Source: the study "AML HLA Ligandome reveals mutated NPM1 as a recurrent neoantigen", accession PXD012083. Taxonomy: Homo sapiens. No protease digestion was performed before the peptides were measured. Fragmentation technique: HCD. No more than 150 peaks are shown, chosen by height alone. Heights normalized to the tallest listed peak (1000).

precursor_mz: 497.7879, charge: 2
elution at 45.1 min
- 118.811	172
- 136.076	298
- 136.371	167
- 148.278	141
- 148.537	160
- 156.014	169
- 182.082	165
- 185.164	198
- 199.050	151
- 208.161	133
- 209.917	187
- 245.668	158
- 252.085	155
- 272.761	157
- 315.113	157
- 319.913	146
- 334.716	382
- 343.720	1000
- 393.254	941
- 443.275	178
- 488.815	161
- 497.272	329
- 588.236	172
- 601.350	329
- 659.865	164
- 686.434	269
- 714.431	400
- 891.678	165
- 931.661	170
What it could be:
1) RSAKASLVY (secure, 98%)
Monoisotopic mass: 993.5607 Da
Precursor error: +0.5 ppm
Explained intensity: 22%
Bonds covered: 4 of 8
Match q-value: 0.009
Protein's organism: Homo sapiens
Fragment assignments: 136.076 = Imm-Y; 182.082 = y1; 443.275 = b4; 601.350 = b6; 686.434 = a7; 714.431 = b7